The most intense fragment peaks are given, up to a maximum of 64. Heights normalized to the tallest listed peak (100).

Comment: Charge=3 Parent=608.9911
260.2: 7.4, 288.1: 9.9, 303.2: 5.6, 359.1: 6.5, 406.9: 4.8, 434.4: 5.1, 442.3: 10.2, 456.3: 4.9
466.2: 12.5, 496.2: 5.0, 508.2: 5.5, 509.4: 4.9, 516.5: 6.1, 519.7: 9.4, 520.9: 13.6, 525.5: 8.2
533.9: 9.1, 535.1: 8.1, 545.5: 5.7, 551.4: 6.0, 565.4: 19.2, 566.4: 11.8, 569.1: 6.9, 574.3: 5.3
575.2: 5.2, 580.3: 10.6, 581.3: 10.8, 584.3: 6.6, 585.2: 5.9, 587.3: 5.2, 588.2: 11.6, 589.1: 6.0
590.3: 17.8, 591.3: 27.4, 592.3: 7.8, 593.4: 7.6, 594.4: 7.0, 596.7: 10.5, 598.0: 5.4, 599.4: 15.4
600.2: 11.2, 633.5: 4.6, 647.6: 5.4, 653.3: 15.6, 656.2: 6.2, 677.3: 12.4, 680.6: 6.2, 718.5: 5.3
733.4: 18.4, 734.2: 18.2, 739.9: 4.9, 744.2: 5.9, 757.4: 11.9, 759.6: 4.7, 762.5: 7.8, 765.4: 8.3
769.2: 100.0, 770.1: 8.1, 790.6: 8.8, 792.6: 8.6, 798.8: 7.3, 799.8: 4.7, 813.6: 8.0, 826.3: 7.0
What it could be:
1) DLEYLGGATLGGIVYGAR - 90%
Modified residues: none | Elemental formula: C82H129N21O26 | Explained intensity: 11% | Backbone bonds with an ion: 6 of 17 | Protein's organism: Acidithiobacillus caldus | Neutral mass: 1823.951 Da | Order not fixed by the main ion series: D1-Y4, G6-L10, G11-I13, G16-R18
What each peak is:
260.2: 7.4 <?>, 288.1: 9.9 <?>, 303.2: 5.6 <y3>, 359.1: 6.5 <?>, 406.9: 4.8 <?>, 434.4: 5.1 <?>, 442.3: 10.2 <?>, 456.3: 4.9 <?>
466.2: 12.5 <y4>, 496.2: 5.0 <?>, 508.2: 5.5 <?>, 509.4: 4.9 <?>, 516.5: 6.1 <?>, 519.7: 9.4 <?>, 520.9: 13.6 <?>, 525.5: 8.2 <?>
533.9: 9.1 <?>, 535.1: 8.1 <?>, 545.5: 5.7 <?>, 551.4: 6.0 <?>, 565.4: 19.2 <y5>, 566.4: 11.8 <?>, 569.1: 6.9 <?>, 574.3: 5.3 <?>
575.2: 5.2 <?>, 580.3: 10.6 <?>, 581.3: 10.8 <?>, 584.3: 6.6 <?>, 585.2: 5.9 <?>, 587.3: 5.2 <?>, 588.2: 11.6 <?>, 589.1: 6.0 <?>
590.3: 17.8 <?>, 591.3: 27.4 <?>, 592.3: 7.8 <?>, 593.4: 7.6 <?>, 594.4: 7.0 <?>, 596.7: 10.5 <y13++>, 598.0: 5.4 <?>, 599.4: 15.4 <?>
600.2: 11.2 <?>, 633.5: 4.6 <?>, 647.6: 5.4 <?>, 653.3: 15.6 <y14++>, 656.2: 6.2 <?>, 677.3: 12.4 <?>, 680.6: 6.2 <?>, 718.5: 5.3 <?>
733.4: 18.4 <?>, 734.2: 18.2 <?>, 739.9: 4.9 <?>, 744.2: 5.9 <?>, 757.4: 11.9 <?>, 759.6: 4.7 <?>, 762.5: 7.8 <?>, 765.4: 8.3 <?>
769.2: 100.0 <?>, 770.1: 8.1 <?>, 790.6: 8.8 <?>, 792.6: 8.6 <y8>, 798.8: 7.3 <?>, 799.8: 4.7 <?>, 813.6: 8.0 <?>, 826.3: 7.0 <?>

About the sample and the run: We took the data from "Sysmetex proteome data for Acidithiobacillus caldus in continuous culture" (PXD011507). Sample origin: Acidithiobacillus caldus. Reference proteome of the acidophilic sulfur-oxidising bacterium Acidithiobacillus caldus grown axenically in continuous culture, part of a biomining project studying planktonic and biofilm cells of single and mixed acidophile cultures on chalcopyrite. Experimental condition: strain: DSM 8584; genome: GCF_000175575.2; setting: axenic continuous culture, 38 °C; medium: Mackintosh basal salt medium with 5 mM potassium tetrathionate, pH 2.0. enzyme=trypsin. Acquisition details: instrument LTQ Orbitrap Elite, fragmentation CID. Low-resolution MS/MS; allow 0.5 m/z on fragment masses.